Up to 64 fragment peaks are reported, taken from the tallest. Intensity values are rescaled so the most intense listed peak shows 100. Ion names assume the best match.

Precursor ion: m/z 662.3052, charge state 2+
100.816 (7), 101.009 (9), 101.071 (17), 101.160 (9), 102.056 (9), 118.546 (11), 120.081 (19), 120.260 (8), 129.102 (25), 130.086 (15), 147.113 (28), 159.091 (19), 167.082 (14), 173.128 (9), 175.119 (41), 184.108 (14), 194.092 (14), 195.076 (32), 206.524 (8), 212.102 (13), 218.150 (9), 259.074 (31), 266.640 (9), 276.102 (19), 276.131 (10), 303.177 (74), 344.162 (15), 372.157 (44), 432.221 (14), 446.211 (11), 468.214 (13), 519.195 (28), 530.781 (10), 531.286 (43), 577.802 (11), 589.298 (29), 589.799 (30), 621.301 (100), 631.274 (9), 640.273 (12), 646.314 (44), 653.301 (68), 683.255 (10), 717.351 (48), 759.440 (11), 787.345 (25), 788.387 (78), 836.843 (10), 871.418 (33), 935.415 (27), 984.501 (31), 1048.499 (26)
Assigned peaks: {"a1": 101.071, "E immonium": 102.056, "y1": 175.119, "b2-CH4SO": 212.102, "b2-NH3": 259.074, "b2": 276.102, "y2": 303.177, "b3-NH3": 372.157, "y3": 432.221, "y8 2+": 468.214, "b4-NH3": 519.195, "y4": 531.286, "y5": 646.314, "prec-H2O 2+": 653.301, "y6": 717.351, "y7": 788.387, "y8-CH4SO": 871.418, "y8": 935.415, "y9": 1048.499}
Candidate peptides: {"QM(ox)IM(ox)AADVEQR": "99%"}
Precursor error: -0.0 ppm; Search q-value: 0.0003; Measured neutral mass: 1322.596 Da

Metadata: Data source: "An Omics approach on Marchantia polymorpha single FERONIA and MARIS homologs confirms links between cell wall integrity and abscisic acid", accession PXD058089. The sample was prepared from Marchantia polymorpha. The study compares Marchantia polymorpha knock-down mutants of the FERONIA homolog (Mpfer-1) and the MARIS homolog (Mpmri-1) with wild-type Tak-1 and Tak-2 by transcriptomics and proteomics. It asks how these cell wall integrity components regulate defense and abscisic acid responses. Conditions of this sample: run type: fraction series; material: thallus with rhizoids; pooled conditions: Tak-1, Tak-2, Mpfer-1, Mpmri-1; extract: strong cation exchange fractionation; fraction: SCX fraction 5. Proteins were digested with trypsin. MS instrument: Q Exactive Plus | fragmentation: HCD.